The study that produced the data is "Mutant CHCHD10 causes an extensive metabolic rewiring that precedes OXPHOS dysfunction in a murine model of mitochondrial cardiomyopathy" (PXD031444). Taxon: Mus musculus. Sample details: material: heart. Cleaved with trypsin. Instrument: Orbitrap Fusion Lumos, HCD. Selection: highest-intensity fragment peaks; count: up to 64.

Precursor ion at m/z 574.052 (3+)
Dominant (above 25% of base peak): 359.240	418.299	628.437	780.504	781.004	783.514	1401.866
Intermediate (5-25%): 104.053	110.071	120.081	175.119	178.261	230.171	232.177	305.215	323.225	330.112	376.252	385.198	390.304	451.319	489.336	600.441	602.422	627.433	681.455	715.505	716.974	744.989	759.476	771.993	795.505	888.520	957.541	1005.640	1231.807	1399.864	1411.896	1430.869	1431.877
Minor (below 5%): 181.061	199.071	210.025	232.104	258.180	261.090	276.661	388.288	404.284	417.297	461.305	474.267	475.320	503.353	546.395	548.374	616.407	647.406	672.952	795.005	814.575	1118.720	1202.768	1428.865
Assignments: 175.119 y(1)+, 359.240 y(3)+, 474.267 y(4)+, 1005.640 y(6)+, 1118.720 y(7)+, 1231.807 y(8)+, 616.407 y(8)++, 672.952 y(9)++, 376.252 b(1)+, 489.336 b(2)+, 602.422 b(3)+, 715.505 b(4)+, 814.575 b(5)+, 681.455 b(7)++, 716.974 b(8)++, 305.215 intact tag
What it could be:
1. (tmtpro)-ALLIVK(tmtpro)DAIR [99%]
Modifications: a TMTpro tag on the N-terminus and a TMTpro tag on K6
Formula: C67[13C]14H144N16[15N]4O19
Theoretical neutral mass: 1719.1268 Da
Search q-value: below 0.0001
From protein: Titin (Ttn, A2ASS6)
Residues: 25470-25479
Species: Mus musculus
Precursor neutral mass: 1719.134 Da
Stretches of unproven order: none